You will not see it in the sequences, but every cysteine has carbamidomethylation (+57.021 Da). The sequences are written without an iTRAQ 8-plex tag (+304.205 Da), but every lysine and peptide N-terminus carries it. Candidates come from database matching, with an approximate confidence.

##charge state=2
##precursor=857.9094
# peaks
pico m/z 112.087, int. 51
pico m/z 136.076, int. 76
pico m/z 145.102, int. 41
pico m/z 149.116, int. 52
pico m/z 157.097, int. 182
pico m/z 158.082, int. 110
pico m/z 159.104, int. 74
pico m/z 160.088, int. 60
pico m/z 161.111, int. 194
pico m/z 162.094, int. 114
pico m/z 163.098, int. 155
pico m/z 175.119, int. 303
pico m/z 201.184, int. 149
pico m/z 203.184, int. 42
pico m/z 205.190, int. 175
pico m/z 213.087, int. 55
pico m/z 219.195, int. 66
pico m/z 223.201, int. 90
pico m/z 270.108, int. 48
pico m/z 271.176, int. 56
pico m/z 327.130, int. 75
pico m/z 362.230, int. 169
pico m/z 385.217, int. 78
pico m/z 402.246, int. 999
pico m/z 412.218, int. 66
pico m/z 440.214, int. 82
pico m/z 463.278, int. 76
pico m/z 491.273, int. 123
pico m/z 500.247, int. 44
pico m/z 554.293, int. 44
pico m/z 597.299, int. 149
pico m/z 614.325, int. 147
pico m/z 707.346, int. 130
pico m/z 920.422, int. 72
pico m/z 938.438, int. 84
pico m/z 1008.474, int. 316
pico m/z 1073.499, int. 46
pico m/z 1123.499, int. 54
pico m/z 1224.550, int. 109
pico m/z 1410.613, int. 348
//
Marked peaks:
- 175.119: y_1+
- 402.246: y_4+
- 614.325: y_6+
- 1008.474: y_10+
- 1123.499: y_11+
- 1224.550: y_12+
- 362.230: b_1+
- 491.273: b_2+
- 707.346: b_4+
- 938.438: b_7+
- 271.176: y_2-NH3+
- 385.217: y_4-NH3+
- 500.247: y_5-NH3+
- 597.299: y_6-NH3+
- 920.422: b_7-H2O+
- 463.278: a_2+
- 213.087: int(PN(+0.98))
- 270.108: int(PN(+0.98)G)
- 327.130: int(PN(+0.98)GG)
- 440.214: int(PN(+0.98)GGL)
- 112.087: imm. R-NH3
- 136.076: imm. Y
Proposed peptide: GETDGSSYPN(+0.98)GGLR (99%)
PTMs: deamidation on N10; Precursor error: -4.1 ppm; Bonds covered: 8 of 13; Observed mass: 1713.804 Da

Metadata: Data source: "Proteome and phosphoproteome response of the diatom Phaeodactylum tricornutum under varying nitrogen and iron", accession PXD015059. The biological source of the sample is Phaeodactylum tricornutum. Sample details: material: cells. Proteins were proteolysed with trypsin. The spectra were recorded on LTQ Orbitrap Velos.